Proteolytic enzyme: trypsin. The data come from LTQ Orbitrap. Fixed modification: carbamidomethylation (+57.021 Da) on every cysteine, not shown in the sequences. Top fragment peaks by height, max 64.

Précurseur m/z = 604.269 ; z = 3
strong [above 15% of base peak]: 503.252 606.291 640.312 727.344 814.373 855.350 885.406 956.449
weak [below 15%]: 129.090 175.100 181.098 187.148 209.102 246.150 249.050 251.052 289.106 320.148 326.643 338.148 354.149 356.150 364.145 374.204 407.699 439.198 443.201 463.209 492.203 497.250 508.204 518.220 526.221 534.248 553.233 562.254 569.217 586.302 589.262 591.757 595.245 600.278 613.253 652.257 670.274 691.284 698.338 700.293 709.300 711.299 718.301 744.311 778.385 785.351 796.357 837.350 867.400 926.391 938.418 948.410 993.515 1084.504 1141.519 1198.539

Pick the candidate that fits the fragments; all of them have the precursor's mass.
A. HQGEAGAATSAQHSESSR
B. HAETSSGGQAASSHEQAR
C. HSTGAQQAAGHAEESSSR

B, that is, HAETSSGGQAASSHEQAR.

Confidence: firm, 99%
Matched peaks:
ion	m/z
b2	209.102
y2	246.150
b3	338.148
b8(2+)	364.145
y8(2+)	443.201
y4	503.252
b5-H2O	508.204
b5	526.221
y10-NH3(2+)	534.248
y11-H2O(2+)	562.254
b6-H2O	595.245
b6	613.253
y5	640.312
b7-H2O	652.257
b7	670.274
y6	727.344
y7-H2O	796.357
y7	814.373
b9-H2O	837.350
b9	855.350
y8-H2O	867.400
y8	885.406
b10	926.391
y9	956.449
y10	1084.504
y11	1141.519
y12	1198.539